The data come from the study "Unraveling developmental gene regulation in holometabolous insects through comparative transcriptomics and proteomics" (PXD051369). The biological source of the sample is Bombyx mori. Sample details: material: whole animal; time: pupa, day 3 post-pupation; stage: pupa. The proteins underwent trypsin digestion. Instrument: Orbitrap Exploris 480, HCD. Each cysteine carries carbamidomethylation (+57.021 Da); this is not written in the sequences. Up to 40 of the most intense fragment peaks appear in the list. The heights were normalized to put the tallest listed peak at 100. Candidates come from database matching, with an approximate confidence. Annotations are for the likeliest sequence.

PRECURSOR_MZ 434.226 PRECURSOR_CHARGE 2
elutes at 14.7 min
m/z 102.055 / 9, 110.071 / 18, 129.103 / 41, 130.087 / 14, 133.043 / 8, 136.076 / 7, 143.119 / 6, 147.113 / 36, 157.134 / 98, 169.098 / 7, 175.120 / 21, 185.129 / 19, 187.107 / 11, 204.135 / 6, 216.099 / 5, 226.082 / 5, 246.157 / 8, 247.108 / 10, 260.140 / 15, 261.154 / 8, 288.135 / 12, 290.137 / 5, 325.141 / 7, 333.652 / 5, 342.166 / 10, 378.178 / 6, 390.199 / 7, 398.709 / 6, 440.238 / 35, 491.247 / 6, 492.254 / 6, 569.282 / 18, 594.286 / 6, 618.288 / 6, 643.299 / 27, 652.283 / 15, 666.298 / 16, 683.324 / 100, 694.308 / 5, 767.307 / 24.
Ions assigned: 175.120: y1 +R; 246.157: y2 +A; 440.238: y4 +GH; 569.282: y5 +E; 683.324: y6 +N; 342.166: y6²⁺; 398.709: y7²⁺ +I; 185.129: b2 +AI; 666.298: y6-NH3; 333.652: y6-NH3²⁺; 390.199: y7-NH3²⁺; 157.134: a2; 102.055: imm E; 110.071: imm H
Top candidate: AINEGHAR
Confidence in the match: 0.99
Other candidates: none in contention
Chemical formula: C35H58N14O12
Monoisotopic mass: 866.4359 Da
Intensity explained: 55%
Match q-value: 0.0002
From protein: Putative cuticle protein (BmorCPH4, C0H6G0)
Position in protein: 49-56
Protein's organism: Bombyx mori
Residues whose order the peaks leave open: G5-H6